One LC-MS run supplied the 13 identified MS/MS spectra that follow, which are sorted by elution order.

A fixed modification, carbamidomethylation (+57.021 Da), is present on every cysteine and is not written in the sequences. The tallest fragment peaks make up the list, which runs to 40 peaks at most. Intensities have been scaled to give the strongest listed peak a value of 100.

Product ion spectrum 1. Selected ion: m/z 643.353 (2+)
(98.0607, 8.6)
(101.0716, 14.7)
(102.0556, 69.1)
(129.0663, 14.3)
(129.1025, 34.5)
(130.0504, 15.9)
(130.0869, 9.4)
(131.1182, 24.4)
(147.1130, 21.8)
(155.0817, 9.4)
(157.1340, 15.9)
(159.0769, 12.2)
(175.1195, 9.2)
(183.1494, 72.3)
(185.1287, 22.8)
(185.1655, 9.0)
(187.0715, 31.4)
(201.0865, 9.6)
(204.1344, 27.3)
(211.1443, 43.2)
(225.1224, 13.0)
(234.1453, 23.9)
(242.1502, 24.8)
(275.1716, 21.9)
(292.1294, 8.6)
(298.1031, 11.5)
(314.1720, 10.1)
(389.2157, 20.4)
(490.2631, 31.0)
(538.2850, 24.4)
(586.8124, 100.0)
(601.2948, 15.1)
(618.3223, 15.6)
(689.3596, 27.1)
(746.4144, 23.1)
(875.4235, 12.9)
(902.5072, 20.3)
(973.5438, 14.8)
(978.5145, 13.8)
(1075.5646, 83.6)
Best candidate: LPPGAATTTLESK
Estimated confidence: very likely
Protein match: Thioesterase domain-containing protein (Pden_2725, A1B5L5)
Measured neutral mass: 1284.691 Da
Residues whose order the peaks leave open: G4-E11
Marked peaks: 102.0556 -> immonium E, 129.1025 -> y1-H2O, 130.0869 -> y1-NH3, 147.1130 -> y1, 183.1494 -> a2, 211.1443 -> b2, 234.1453 -> y2, 538.2850 -> y11 2+, 586.8124 -> y12 2+, 978.5145 -> y10, 1075.5646 -> y11

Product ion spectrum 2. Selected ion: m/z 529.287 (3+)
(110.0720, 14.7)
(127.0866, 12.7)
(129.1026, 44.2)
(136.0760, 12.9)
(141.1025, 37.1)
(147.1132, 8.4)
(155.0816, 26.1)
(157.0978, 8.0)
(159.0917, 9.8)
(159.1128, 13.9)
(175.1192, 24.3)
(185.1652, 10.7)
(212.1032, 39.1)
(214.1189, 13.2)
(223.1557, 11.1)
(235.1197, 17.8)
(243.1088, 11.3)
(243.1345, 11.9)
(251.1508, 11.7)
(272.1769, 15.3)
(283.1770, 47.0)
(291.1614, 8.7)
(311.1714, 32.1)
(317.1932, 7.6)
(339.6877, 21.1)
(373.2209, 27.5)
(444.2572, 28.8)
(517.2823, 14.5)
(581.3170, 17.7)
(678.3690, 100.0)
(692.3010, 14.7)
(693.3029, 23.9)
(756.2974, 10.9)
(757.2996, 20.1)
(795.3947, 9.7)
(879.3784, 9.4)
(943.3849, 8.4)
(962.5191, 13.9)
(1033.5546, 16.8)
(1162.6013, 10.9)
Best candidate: PGGVLEAGNLPHAPTR
Estimated confidence: very likely
Measured neutral mass: 1584.839 Da
Residues whose order the peaks leave open: P1-G2, G8-N9, P14-T15
Marked peaks: 110.0720 -> immonium H, 127.0866 -> a2, 129.1026 -> int. GV-CO, 155.0816 -> b2, 157.0978 -> int. GV, 175.1192 -> y1, 212.1032 -> b3, 214.1189 -> y4-NH3 2+, 235.1197 -> int. PH, 243.1088 -> int. AGN, 243.1345 -> int. LE, 283.1770 -> a4, 291.1614 -> y5 2+, 311.1714 -> b4, 339.6877 -> y6 2+, 373.2209 -> y3, 444.2572 -> y4, 517.2823 -> y10 2+, 581.3170 -> y5, 678.3690 -> y6, 795.3947 -> b9, 962.5191 -> y9, 1033.5546 -> y10, 1162.6013 -> y11

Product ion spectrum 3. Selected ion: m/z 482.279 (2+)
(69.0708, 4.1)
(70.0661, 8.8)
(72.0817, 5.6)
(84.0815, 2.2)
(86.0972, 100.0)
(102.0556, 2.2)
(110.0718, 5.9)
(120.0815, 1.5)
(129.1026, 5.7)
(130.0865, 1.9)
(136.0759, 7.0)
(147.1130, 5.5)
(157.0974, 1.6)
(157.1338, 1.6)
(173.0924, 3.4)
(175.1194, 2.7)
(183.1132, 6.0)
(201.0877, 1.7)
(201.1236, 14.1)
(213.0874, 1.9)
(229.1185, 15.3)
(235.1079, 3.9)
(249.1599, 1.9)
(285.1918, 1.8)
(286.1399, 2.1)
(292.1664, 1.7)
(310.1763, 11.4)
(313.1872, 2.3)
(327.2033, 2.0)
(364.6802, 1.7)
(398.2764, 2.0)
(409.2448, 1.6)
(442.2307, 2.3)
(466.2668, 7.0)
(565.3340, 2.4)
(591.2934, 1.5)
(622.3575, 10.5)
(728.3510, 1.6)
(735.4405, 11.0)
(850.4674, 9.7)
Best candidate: IDLGVGVYK
Estimated confidence: near certain
Measured neutral mass: 962.543 Da
Residues whose order the peaks leave open: none
Marked peaks: 72.0817 -> immonium V, 84.0815 -> immonium K-NH3, 86.0972 -> immonium L/I, 129.1026 -> y1-H2O, 130.0865 -> y1-NH3, 136.0759 -> immonium Y, 147.1130 -> y1, 157.0974 -> int. GV, 201.1236 -> a2, 229.1185 -> b2, 286.1399 -> int. DLG, 292.1664 -> y2-H2O, 310.1763 -> y2, 313.1872 -> int. GVGV, 327.2033 -> int. LGVG, 409.2448 -> y3, 466.2668 -> y4, 565.3340 -> y5, 622.3575 -> y6, 735.4405 -> y7, 850.4674 -> y8

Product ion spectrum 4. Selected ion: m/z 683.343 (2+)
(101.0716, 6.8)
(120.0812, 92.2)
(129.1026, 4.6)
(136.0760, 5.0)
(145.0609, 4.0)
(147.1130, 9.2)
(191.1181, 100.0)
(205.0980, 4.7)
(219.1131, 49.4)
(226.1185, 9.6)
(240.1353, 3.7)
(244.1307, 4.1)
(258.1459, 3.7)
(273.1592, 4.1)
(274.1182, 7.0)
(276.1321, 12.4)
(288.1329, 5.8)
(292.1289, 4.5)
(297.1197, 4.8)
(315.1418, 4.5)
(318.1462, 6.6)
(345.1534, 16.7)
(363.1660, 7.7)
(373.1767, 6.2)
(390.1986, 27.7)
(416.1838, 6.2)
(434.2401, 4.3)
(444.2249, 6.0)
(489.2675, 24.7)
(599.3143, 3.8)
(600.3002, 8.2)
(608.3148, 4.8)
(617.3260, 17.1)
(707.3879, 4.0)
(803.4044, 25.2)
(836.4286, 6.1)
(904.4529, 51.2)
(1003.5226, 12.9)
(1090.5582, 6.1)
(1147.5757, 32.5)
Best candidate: AFGSVTWQVNEK
Estimated confidence: near certain
Protein match: YjbH domain-containing protein (Pden_4134, A1B9K4)
Measured neutral mass: 1364.671 Da
Residues whose order the peaks leave open: A1-F2, N10-E11
Marked peaks: 101.0716 -> immonium Q, 120.0812 -> immonium F, 129.1026 -> y1-H2O, 145.0609 -> int. GS, 147.1130 -> y1, 191.1181 -> a2, 205.0980 -> int. FG, 219.1131 -> b2, 226.1185 -> int. GSV-H2O, 244.1307 -> int. GSV, 258.1459 -> y2-H2O, 274.1182 -> int. FGS-H2O, 276.1321 -> b3, 288.1329 -> int. TW, 292.1289 -> int. FGS, 345.1534 -> b4-H2O, 363.1660 -> b4, 390.1986 -> y3, 444.2249 -> b5-H2O, 489.2675 -> y4, 599.3143 -> y5-H2O, 600.3002 -> y5-NH3, 617.3260 -> y5, 803.4044 -> y6, 904.4529 -> y7, 1003.5226 -> y8, 1090.5582 -> y9, 1147.5757 -> y10

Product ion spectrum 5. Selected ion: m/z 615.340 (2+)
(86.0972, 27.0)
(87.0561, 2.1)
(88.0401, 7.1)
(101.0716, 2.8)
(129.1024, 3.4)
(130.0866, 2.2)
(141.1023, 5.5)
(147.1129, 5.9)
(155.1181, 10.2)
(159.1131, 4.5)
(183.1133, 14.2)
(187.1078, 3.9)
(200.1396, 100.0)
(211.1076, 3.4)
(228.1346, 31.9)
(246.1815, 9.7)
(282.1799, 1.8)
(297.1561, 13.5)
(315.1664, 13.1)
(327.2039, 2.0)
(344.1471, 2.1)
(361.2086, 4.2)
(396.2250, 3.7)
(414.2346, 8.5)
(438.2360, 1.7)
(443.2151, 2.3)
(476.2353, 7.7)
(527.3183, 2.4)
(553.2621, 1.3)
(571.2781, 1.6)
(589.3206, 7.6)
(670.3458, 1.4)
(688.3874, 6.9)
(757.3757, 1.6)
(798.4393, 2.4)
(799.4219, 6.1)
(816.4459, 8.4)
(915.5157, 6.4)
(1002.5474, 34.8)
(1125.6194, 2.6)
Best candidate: NISVQVIDDVK
Estimated confidence: near certain
Protein match: Large ribosomal subunit protein uL18 (rplR, A1B043)
Measured neutral mass: 1228.665 Da
Residues whose order the peaks leave open: N1-I2
Marked peaks: 86.0972 -> immonium L/I, 87.0561 -> a1, 88.0401 -> immonium D, 101.0716 -> immonium Q, 129.1024 -> y1-H2O, 130.0866 -> y1-NH3, 147.1129 -> y1, 159.1131 -> int. SV-CO, 187.1078 -> int. SV, 200.1396 -> a2, 211.1076 -> b2-NH3, 228.1346 -> b2, 246.1815 -> y2, 297.1561 -> b3-H2O, 315.1664 -> b3, 327.2039 -> int. VQV, 344.1471 -> int. IDD, 361.2086 -> y3, 396.2250 -> b4-H2O, 414.2346 -> b4, 443.2151 -> int. VIDD, 476.2353 -> y4, 589.3206 -> y5, 688.3874 -> y6, 798.4393 -> y7-H2O, 799.4219 -> y7-NH3, 816.4459 -> y7, 915.5157 -> y8, 1002.5474 -> y9

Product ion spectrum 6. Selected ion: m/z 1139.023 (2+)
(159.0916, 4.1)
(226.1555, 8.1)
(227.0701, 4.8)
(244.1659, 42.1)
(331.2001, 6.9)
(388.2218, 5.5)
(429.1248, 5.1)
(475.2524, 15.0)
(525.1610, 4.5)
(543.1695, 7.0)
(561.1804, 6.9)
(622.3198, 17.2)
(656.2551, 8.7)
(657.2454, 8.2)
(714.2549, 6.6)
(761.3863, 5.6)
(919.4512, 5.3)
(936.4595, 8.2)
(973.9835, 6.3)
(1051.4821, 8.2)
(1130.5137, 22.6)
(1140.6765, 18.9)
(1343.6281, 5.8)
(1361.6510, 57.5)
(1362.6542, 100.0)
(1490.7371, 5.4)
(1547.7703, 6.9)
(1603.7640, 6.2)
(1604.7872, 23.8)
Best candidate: ESDDNLGGKPNVDQWFSGSPK
Estimated confidence: near certain
Protein match: YjbH domain-containing protein (Pden_4134, A1B9K4)
Measured neutral mass: 2276.031 Da
Residues whose order the peaks leave open: E1-N5, L6-K9, P10-V12, Q14-W15, P20-K21
Marked peaks: 159.0916 -> immonium W, 226.1555 -> y2-H2O, 244.1659 -> y2, 331.2001 -> y3, 388.2218 -> y4, 429.1248 -> b4-H2O, 475.2524 -> y5, 543.1695 -> b5-H2O, 561.1804 -> b5, 622.3198 -> y6, 656.2551 -> b6-H2O, 714.2549 -> b7-NH3, 936.4595 -> y8, 1051.4821 -> y9, 1130.5137 -> precursor-NH3 2+, 1361.6510 -> y12

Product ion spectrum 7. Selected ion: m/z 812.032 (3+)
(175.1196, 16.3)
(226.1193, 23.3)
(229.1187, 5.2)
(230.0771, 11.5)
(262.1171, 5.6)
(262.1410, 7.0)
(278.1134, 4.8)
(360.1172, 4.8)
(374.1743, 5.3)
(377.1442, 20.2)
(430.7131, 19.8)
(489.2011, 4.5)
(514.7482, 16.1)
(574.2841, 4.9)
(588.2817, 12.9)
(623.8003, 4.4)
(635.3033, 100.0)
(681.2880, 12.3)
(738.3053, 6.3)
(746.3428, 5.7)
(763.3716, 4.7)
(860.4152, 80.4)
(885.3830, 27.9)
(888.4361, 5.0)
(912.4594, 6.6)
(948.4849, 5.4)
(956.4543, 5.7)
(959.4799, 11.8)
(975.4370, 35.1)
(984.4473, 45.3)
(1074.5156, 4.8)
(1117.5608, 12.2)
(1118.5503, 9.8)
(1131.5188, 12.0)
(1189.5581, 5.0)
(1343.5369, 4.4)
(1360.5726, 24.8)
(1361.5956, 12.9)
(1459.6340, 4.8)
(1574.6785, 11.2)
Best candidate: GDLEEHGFVFNDVDPQPFEDK
Estimated confidence: near certain
Protein match: TRAP dicarboxylate transporter, DctP subunit (Pden_4817, A1BBI4)
Measured neutral mass: 2433.074 Da
Residues whose order the peaks leave open: G1-H6, P17-E19, D20-K21
Marked peaks: 226.1193 -> int. PQ, 229.1187 -> int. DL, 230.0771 -> int. ND, 262.1410 -> y2, 374.1743 -> int. PFE, 377.1442 -> int. FND, 430.7131 -> y7 2+, 489.2011 -> int. PFED, 635.3033 -> y5, 681.2880 -> b6, 738.3053 -> b7, 746.3428 -> y6-NH3, 763.3716 -> y6, 860.4152 -> y7, 885.3830 -> b8, 956.4543 -> a9, 975.4370 -> y8, 984.4473 -> b9, 1074.5156 -> y9, 1131.5188 -> b10, 1189.5581 -> y10, 1343.5369 -> b12-NH3, 1360.5726 -> b12, 1459.6340 -> b13, 1574.6785 -> b14

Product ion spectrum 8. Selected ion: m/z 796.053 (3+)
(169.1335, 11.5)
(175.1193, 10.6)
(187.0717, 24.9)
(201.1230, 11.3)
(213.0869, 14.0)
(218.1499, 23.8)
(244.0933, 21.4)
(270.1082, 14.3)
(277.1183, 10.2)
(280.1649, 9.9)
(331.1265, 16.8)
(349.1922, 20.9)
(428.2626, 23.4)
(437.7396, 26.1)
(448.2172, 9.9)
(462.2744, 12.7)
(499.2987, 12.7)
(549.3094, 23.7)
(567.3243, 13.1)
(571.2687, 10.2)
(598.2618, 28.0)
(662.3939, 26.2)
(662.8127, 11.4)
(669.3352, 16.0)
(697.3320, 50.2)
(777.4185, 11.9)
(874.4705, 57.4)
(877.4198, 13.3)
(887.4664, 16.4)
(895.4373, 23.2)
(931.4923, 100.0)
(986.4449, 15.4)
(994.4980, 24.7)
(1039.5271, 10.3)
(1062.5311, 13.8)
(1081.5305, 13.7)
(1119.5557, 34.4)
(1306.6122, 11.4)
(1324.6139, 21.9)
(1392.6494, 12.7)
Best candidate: VPTDHFPTVSGEGMGPDLSLMAK
Estimated confidence: near certain
Protein match: Cytochrome c1 (petC, P13627)
Measured neutral mass: 2385.137 Da
Residues whose order the peaks leave open: V1-F6, P7-T8, G11-E12, A22-K23
Marked peaks: 169.1335 -> a2, 187.0717 -> int. GE, 201.1230 -> y2-NH3, 213.0869 -> int. PD, 218.1499 -> y2, 244.0933 -> int. GEG, 270.1082 -> int. GPD, 280.1649 -> b3-H2O, 331.1265 -> int. SGEG, 349.1922 -> y3, 437.7396 -> y8 2+, 448.2172 -> b8 2+, 462.2744 -> y4, 549.3094 -> y5, 571.2687 -> int. PTVSGE, 598.2618 -> int. PTDHF, 662.3939 -> y6, 662.8127 -> b13 2+, 669.3352 -> a6, 697.3320 -> b6, 777.4185 -> y7, 874.4705 -> y8, 877.4198 -> b8-H2O, 895.4373 -> b8, 931.4923 -> y9, 994.4980 -> b9, 1062.5311 -> y10, 1081.5305 -> b10, 1119.5557 -> y11, 1306.6122 -> b13-H2O, 1324.6139 -> b13, 1392.6494 -> y14

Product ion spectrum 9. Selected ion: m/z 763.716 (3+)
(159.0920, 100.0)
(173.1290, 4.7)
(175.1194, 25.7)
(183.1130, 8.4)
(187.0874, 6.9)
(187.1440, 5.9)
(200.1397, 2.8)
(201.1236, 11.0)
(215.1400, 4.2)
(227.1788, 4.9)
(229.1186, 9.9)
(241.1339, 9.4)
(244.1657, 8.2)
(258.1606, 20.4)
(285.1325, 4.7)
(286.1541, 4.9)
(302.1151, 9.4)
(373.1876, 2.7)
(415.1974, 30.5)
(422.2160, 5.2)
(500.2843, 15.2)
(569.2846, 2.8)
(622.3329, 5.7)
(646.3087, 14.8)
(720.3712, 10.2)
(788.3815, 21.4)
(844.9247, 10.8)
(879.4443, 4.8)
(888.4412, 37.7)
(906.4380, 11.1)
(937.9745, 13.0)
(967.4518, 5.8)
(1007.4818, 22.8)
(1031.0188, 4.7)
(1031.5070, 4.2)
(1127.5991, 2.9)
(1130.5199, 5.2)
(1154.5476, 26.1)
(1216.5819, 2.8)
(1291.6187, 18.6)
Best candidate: LDWVSLGGGIHFTGEGYPLDR
Estimated confidence: near certain
Protein match: Carboxynorspermidine/carboxyspermidine decarboxylase (Pden_2956, A1B696)
Measured neutral mass: 2288.126 Da
Residues whose order the peaks leave open: L1-D2, G7-I10, G14-E15, G16-Y17, P18-D20
Marked peaks: 159.0920 -> immonium W, 175.1194 -> y1, 201.1236 -> a2, 229.1186 -> b2, 258.1606 -> int. WV-CO, 286.1541 -> int. WV, 302.1151 -> int. DW, 373.1876 -> int. WVS, 415.1974 -> b3, 500.2843 -> y4, 646.3087 -> y11 2+, 720.3712 -> y6, 788.3815 -> y15 2+, 844.9247 -> y16 2+, 879.4443 -> y17-H2O 2+, 888.4412 -> y17 2+, 906.4380 -> y8, 937.9745 -> y18 2+, 1007.4818 -> y9, 1031.0188 -> y19 2+, 1154.5476 -> y10, 1291.6187 -> y11

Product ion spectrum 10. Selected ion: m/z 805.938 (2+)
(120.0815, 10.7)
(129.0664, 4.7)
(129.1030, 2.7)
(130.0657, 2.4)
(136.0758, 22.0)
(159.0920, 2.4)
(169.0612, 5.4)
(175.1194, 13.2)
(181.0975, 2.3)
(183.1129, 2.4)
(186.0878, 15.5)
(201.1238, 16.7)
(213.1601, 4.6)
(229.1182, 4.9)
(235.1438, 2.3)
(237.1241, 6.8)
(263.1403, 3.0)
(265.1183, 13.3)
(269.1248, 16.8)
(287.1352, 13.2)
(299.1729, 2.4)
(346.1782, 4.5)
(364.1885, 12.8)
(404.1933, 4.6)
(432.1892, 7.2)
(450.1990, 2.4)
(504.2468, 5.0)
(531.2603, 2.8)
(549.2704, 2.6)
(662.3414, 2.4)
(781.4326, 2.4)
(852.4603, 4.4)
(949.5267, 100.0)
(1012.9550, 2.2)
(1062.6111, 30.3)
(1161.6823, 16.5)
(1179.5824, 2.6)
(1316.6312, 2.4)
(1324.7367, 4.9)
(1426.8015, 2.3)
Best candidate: GQTYVLPAGAFFAIR
Estimated confidence: near certain
Protein match: SnoaL-like domain-containing protein (Pden_2128, A1B3X6)
Measured neutral mass: 1609.861 Da
Residues whose order the peaks leave open: G1-Q2, P7-A8, G9-I14
Marked peaks: 120.0815 -> immonium F, 129.0664 -> int. AG, 136.0758 -> immonium Y, 169.0612 -> b2-NH3, 175.1194 -> y1, 186.0878 -> b2, 213.1601 -> int. VL, 235.1438 -> int. YV-CO, 237.1241 -> int. TY-CO, 263.1403 -> int. YV, 265.1183 -> int. TY, 269.1248 -> b3-H2O, 287.1352 -> b3, 346.1782 -> int. TYV-H2O, 364.1885 -> int. TYV, 432.1892 -> b4-H2O, 450.1990 -> b4, 531.2603 -> b5-H2O, 549.2704 -> b5, 781.4326 -> y7, 949.5267 -> y9, 1062.6111 -> y10, 1161.6823 -> y11, 1324.7367 -> y12

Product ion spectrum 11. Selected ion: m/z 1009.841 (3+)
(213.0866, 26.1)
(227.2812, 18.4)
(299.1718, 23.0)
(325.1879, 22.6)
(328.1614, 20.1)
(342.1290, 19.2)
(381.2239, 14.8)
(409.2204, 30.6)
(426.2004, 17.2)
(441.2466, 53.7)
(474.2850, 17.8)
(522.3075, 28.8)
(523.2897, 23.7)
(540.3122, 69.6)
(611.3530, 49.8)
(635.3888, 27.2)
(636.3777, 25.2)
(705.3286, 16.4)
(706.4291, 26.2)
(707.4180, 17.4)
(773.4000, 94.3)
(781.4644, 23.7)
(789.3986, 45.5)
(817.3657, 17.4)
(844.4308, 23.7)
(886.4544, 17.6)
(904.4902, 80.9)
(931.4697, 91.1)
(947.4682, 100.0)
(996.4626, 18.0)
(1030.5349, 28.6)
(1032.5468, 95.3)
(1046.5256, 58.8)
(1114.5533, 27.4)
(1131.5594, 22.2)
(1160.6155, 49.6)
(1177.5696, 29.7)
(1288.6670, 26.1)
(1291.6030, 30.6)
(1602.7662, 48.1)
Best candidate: ALNAAVIAGVMQATNPDVNM[+15.9949]VSAPVMAAER
Estimated confidence: very likely
Protein match: D-3-phosphoglycerate dehydrogenase (Pden_0814, A1B082)
Measured neutral mass: 3026.501 Da
Residues whose order the peaks leave open: A1-N3, I7-G9, V10-N15, P16-V18, P24-R30
Marked peaks: 213.0866 -> int. PD, 299.1718 -> b3, 426.2004 -> int. NPDV, 441.2466 -> b5, 522.3075 -> b6-H2O, 523.2897 -> b6-NH3, 540.3122 -> b6, 635.3888 -> b7-H2O, 636.3777 -> b7-NH3, 706.4291 -> b8-H2O, 707.4180 -> b8-NH3, 773.4000 -> y7, 781.4644 -> b9, 844.4308 -> y8, 931.4697 -> y9, 1030.5349 -> y10, 1177.5696 -> y11, 1291.6030 -> y12, 1602.7662 -> y15

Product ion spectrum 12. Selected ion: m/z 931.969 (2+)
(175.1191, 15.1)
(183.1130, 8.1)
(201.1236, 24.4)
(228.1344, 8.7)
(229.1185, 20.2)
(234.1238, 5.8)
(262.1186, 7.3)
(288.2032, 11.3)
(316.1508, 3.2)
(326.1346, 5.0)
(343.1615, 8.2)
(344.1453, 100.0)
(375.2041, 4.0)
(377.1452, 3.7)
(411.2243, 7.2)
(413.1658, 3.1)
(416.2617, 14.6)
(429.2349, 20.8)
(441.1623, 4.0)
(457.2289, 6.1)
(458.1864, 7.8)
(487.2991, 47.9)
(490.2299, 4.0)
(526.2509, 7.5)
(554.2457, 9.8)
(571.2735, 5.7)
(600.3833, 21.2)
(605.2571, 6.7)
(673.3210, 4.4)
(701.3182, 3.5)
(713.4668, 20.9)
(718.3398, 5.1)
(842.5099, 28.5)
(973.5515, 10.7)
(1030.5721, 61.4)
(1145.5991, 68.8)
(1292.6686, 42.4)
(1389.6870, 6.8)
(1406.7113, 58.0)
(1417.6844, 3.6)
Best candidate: LDDINFDGMELIAQIR
Estimated confidence: near certain
Protein match: Probable transaldolase (tal, A1B4Z2)
Measured neutral mass: 1861.923 Da
Residues whose order the peaks leave open: L1-D2
Marked peaks: 175.1191 -> y1, 201.1236 -> a2, 228.1344 -> int. IN, 229.1185 -> b2, 234.1238 -> int. NF-CO, 262.1186 -> int. NF, 288.2032 -> y2, 316.1508 -> a3, 326.1346 -> b3-H2O, 343.1615 -> int. DIN, 344.1453 -> b3, 375.2041 -> int. INF, 377.1452 -> int. NFD, 416.2617 -> y3, 429.2349 -> a4, 457.2289 -> b4, 458.1864 -> int. DDIN, 487.2991 -> y4, 490.2299 -> int. DINF, 554.2457 -> b5-NH3, 571.2735 -> b5, 600.3833 -> y5, 701.3182 -> b6-NH3, 713.4668 -> y6, 718.3398 -> b6, 842.5099 -> y7, 973.5515 -> y8, 1030.5721 -> y9, 1145.5991 -> y10, 1292.6686 -> y11, 1389.6870 -> y12-NH3, 1406.7113 -> y12

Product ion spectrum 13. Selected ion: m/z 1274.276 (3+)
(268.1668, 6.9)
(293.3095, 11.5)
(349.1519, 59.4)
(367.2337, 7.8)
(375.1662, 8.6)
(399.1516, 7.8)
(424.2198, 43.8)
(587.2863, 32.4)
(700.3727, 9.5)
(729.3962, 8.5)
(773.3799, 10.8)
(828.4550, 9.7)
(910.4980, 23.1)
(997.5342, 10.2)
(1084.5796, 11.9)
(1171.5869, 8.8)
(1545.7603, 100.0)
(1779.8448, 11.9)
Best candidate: GQYLPGIVGYYSTPEGDMLSFPYNSSSPILYYNK
Estimated confidence: very likely
Protein match: sn-glycerol-3-phosphate-binding periplasmic protein UgpB (Pden_4190, A1B9R0)
Measured neutral mass: 3819.806 Da
Residues whose order the peaks leave open: G1-Y3, L4-I7, G9-L19, S20-F21, P22-N24, P28-I29, Y32-K34
Marked peaks: 268.1668 -> int. LPG, 349.1519 -> b3, 367.2337 -> int. PGIV, 375.1662 -> int. PYN, 399.1516 -> int. PEGD, 424.2198 -> y3, 587.2863 -> y4, 700.3727 -> y5, 729.3962 -> b7, 773.3799 -> y13 2+, 828.4550 -> b8, 910.4980 -> y7, 997.5342 -> y8, 1084.5796 -> y9, 1171.5869 -> y10, 1545.7603 -> y13, 1779.8448 -> y15

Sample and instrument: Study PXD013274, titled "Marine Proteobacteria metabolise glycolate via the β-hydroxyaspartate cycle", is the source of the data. The biological source of the sample is Paracoccus denitrificans PD1222. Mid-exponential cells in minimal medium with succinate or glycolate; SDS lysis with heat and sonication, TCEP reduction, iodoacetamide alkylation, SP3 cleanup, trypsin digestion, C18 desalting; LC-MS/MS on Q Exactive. Sample conditions: strain: PD1222; material: cells; time: mid-exponential phase; extract: SDS lysate, tryptic peptides (SP3). Digestion protease: trypsin. The data come from Q Exactive.